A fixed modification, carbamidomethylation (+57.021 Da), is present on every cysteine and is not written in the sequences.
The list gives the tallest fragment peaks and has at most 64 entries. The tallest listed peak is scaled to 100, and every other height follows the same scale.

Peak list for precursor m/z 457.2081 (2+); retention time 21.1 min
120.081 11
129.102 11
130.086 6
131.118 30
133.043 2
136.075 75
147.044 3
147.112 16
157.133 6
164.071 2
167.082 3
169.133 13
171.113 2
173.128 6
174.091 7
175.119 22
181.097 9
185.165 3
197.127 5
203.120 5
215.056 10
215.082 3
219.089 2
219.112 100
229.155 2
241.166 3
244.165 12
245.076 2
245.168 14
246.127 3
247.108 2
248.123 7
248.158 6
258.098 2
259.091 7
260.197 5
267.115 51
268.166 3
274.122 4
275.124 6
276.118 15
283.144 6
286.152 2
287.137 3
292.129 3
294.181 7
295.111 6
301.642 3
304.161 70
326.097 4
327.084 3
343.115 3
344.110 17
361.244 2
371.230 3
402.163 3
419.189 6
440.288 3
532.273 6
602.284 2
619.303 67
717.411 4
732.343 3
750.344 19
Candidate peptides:
1. YMSLDER	99%
Modifications: none; Elemental formula: C38H60N10O14S; Share of listed intensity explained: 45%; Cleavages seen: 6 of 6; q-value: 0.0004; Protein's organism: Mus musculus; Termini: one end was not made by the enzyme; Residues the ladder does not order: none
Ion assignments: 175.119 [y1]; 304.161 [y2]; 419.189 [y3]; 532.273 [y4]; 619.303 [y5]; 750.344 [y6]; 295.111 [b2]; 286.152 [y2-H2O]; 287.137 [y2-NH3]; 402.163 [y3-NH3]; 301.642 [y5-NH3++]; 267.115 [a2]; 245.076 [internal DE]; 136.075 [immonium Y]

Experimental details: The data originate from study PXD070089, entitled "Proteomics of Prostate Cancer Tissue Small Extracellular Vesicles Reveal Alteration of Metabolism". Sample species: Mus musculus. Protease: trypsin. The spectra come from Q Exactive HF, and fragmentation was by HCD.